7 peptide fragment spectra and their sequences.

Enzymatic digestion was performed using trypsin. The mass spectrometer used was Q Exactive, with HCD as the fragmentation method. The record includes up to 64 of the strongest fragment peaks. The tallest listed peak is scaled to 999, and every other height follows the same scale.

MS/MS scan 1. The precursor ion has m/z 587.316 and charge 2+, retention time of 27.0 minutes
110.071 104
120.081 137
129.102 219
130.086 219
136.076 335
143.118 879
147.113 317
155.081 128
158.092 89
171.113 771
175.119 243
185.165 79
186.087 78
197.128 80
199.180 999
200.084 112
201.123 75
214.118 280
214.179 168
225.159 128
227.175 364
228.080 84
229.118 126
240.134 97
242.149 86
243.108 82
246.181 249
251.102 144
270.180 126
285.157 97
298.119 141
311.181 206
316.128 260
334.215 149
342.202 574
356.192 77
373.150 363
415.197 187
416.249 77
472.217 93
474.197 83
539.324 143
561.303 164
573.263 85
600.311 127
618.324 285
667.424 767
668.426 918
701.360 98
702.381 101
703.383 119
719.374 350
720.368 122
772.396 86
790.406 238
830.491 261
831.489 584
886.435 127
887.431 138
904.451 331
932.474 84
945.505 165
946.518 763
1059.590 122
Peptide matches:
  GLVNATGPW(+31.99)VK | 90%
Share of listed intensity explained: 35% | Bond coverage: 8 of 10 | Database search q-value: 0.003
Labelled peaks: 129.102 (y1-H2O) | 130.086 (y1-NH3) | 143.118 (a2) | 147.113 (y1) | 171.113 (b2) | 246.181 (y2) | 270.180 (b3) | 285.157 (internal-VNA) | 373.150 (internal-GPW(+31.99)) | 415.197 (internal-PW(+31.99)V) | 472.217 (internal-GPW(+31.99)V) | 474.197 (internal-TGPW(+31.99)) | 561.303 (y4) | 618.324 (y5) | 701.360 (y6-H2O) | 719.374 (y6) | 772.396 (y7-H2O) | 790.406 (y7) | 886.435 (y8-H2O) | 887.431 (y8-NH3) | 904.451 (y8)

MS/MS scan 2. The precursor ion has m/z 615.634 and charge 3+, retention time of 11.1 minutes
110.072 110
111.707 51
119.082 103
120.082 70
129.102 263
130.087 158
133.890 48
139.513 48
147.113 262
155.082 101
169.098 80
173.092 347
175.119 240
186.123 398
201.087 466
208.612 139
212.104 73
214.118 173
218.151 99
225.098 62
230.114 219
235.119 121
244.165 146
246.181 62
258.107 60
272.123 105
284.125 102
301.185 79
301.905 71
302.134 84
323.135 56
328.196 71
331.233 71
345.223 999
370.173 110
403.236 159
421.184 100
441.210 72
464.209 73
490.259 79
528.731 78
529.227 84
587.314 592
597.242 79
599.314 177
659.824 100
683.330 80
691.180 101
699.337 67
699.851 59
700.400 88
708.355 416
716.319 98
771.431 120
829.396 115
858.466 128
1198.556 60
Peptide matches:
  AETQPHADHSALPSGQAK | 99%
Share of listed intensity explained: 51% | Bond coverage: 11 of 17 | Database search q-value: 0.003
Labelled peaks: 110.072 (imm H) | 129.102 (y1-H2O) | 130.087 (y1-NH3) | 147.113 (y1) | 173.092 (a2) | 201.087 (b2) | 212.104 (internal-TQ-H2O) | 218.151 (y2) | 225.098 (internal-HS) | 230.114 (internal-TQ) | 235.119 (internal-PH) | 284.125 (b3-H2O) | 302.134 (b3) | 328.196 (y3-H2O) | 370.173 (internal-PSGQ) | 421.184 (internal-PHAD) | 441.210 (internal-PSGQA) | 490.259 (y5) | 528.731 (b10-H2O^2) | 529.227 (b10-NH3^2) | 587.314 (y6) | 659.824 (y13^2) | 700.400 (y7) | 708.355 (y14^2) | 771.431 (y8) | 858.466 (y9)

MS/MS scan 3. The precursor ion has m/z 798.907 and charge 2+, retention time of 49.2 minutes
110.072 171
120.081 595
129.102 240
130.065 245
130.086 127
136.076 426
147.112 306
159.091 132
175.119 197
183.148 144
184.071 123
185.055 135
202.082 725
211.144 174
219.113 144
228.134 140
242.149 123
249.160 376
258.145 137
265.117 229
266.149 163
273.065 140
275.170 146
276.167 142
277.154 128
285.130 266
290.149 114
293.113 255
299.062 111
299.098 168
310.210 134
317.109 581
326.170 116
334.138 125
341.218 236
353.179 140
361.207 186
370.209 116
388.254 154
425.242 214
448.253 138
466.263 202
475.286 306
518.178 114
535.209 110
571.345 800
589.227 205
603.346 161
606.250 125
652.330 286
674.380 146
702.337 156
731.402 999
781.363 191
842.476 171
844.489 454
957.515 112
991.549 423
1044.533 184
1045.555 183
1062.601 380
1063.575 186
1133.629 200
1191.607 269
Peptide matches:
  NSDFAAFIGAQSLQK | 99%
Share of listed intensity explained: 52% | Bond coverage: 13 of 14 | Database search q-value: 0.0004
Labelled peaks: 120.081 (imm F) | 129.102 (y1-H2O) | 130.086 (y1-NH3) | 147.112 (y1) | 184.071 (b2-H2O) | 185.055 (b2-NH3) | 202.082 (b2) | 219.113 (internal-FA) | 242.149 (internal-LQ) | 258.145 (y2-NH3) | 275.170 (y2) | 290.149 (internal-FAA) | 299.098 (b3-H2O) | 317.109 (b3) | 334.138 (internal-DFA) | 370.209 (internal-IGAQ) | 388.254 (y3) | 475.286 (y4) | 535.209 (b5) | 589.227 (b6-NH3) | 603.346 (y5) | 606.250 (b6) | 674.380 (y6) | 731.402 (y7) | 844.489 (y8) | 991.549 (y9) | 1045.555 (y10-NH3) | 1062.601 (y10) | 1133.629 (y11)

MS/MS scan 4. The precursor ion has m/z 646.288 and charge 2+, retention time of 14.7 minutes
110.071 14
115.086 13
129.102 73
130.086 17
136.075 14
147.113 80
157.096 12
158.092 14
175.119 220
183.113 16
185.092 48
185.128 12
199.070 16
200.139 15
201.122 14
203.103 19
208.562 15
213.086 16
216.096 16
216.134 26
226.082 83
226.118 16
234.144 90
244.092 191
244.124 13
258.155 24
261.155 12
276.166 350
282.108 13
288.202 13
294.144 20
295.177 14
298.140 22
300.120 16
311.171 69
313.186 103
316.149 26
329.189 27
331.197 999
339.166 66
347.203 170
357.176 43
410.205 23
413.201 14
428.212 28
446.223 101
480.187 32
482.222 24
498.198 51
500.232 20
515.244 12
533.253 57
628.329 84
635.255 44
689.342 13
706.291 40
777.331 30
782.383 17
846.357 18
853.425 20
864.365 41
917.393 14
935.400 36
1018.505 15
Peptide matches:
  ENIASAAHC(+47.98)ATR | 90%
Share of listed intensity explained: 42% | Bond coverage: 10 of 11 | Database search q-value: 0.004
Labelled peaks: 110.071 (imm H) | 158.092 (y1-NH3) | 175.119 (y1) | 185.128 (internal-IA) | 216.096 (a2) | 226.082 (b2-H2O) | 244.092 (b2) | 258.155 (y2-H2O) | 276.166 (y2) | 329.189 (y3-H2O) | 339.166 (b3-H2O) | 347.203 (y3) | 357.176 (b3) | 410.205 (b4-H2O) | 428.212 (b4) | 480.187 (y4-H2O) | 498.198 (y4) | 515.244 (b5) | 635.255 (y5) | 706.291 (y6) | 777.331 (y7) | 846.357 (y8-H2O) | 864.365 (y8) | 917.393 (y9-H2O) | 935.400 (y9)

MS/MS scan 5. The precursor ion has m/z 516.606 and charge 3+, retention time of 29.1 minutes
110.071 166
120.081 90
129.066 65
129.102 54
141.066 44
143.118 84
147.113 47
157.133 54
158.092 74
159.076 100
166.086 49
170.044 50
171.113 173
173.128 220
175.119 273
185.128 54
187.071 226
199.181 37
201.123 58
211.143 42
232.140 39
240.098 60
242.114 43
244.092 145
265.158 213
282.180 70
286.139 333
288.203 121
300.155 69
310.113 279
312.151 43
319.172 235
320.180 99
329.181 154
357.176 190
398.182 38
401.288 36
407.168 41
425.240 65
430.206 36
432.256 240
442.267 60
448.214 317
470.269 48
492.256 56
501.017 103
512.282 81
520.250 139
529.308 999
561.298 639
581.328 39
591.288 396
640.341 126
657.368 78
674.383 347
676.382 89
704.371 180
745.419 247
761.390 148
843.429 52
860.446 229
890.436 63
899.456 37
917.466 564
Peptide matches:
  DGHPLAIGEQPGSLR picked at isotope +1 | 99%
Share of listed intensity explained: 53% | Bond coverage: 11 of 14 | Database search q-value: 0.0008
Labelled peaks: 110.071 (imm H) | 143.118 (internal-IG-CO) | 157.133 (internal-LA-CO) | 158.092 (y1-NH3) | 159.076 (internal-GE-CO) | 171.113 (internal-IG) | 173.128 (internal-SL-CO) | 175.119 (y1) | 185.128 (internal-LA) | 187.071 (internal-GE) | 201.123 (internal-SL) | 211.143 (internal-PL) | 242.114 (internal-PGS) | 265.158 (y5^2) | 282.180 (internal-PLA) | 288.203 (y2) | 300.155 (internal-IGE) | 310.113 (b3) | 320.180 (y6-H2O^2) | 407.168 (b4) | 432.256 (y4) | 492.256 (a5) | 512.282 (y5-NH3) | 520.250 (b5) | 529.308 (y5) | 581.328 (internal-PLAIGE) | 591.288 (b6) | 640.341 (y6-NH3) | 657.368 (y6) | 704.371 (b7) | 761.390 (b8) | 843.429 (y8) | 890.436 (b9)

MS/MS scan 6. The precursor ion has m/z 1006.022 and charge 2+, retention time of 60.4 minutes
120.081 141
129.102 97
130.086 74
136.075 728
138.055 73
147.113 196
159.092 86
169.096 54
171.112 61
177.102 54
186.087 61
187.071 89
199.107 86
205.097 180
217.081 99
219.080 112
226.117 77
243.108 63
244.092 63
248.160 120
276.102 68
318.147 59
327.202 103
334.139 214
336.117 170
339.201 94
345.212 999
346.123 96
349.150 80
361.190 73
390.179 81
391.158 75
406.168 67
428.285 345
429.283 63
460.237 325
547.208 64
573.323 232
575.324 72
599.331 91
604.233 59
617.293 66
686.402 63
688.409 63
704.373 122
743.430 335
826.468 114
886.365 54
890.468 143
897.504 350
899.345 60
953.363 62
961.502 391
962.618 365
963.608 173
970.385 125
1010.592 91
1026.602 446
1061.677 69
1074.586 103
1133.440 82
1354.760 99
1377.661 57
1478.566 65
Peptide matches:
  FGEFGGQYVPQILM(+15.99)PALK | 90%
Share of listed intensity explained: 33% | Bond coverage: 8 of 17 | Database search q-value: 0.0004
Labelled peaks: 120.081 (imm F) | 129.102 (y1-H2O) | 130.086 (y1-NH3) | 136.075 (imm Y) | 147.113 (y1) | 177.102 (a2) | 205.097 (b2) | 243.108 (internal-GGQ) | 334.139 (b3) | 339.201 (internal-PQI) | 349.150 (internal-GQY) | 390.179 (internal-FGGQ) | 391.158 (internal-GEFG) | 428.285 (y4) | 575.324 (y5) | 688.409 (y6) | 886.365 (b8) | 1026.602 (y9) | 1061.677 (y10-CH4SO)

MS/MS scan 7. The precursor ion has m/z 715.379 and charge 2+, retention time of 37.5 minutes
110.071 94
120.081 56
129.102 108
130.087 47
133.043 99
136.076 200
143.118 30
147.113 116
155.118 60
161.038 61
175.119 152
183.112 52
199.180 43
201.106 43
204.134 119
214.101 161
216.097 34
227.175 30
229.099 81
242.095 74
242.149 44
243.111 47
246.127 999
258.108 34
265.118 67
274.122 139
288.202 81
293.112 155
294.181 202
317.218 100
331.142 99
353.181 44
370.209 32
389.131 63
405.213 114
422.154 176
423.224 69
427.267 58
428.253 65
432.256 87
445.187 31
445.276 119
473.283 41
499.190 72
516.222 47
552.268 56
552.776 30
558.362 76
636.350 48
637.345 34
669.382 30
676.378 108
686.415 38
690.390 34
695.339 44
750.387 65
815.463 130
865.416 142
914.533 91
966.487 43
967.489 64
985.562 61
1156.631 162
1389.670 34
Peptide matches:
  C(+57.02)IGNAVEQIQLGK | 99%
Share of listed intensity explained: 49% | Bond coverage: 11 of 12 | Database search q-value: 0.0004
Labelled peaks: 129.102 (y1-H2O) | 130.087 (y1-NH3) | 133.043 (a1) | 147.113 (y1) | 204.134 (y2) | 242.149 (internal-QI) | 243.111 (internal-GNA) | 246.127 (a2) | 258.108 (internal-EQ) | 274.122 (b2) | 317.218 (y3) | 331.142 (b3) | 370.209 (internal-QIQ) | 427.267 (y4-H2O) | 428.253 (y4-NH3) | 445.187 (b4) | 445.276 (y4) | 499.190 (b5-NH3) | 516.222 (b5) | 558.362 (y5) | 686.415 (y6) | 815.463 (y7) | 914.533 (y8) | 985.562 (y9) | 1156.631 (y11)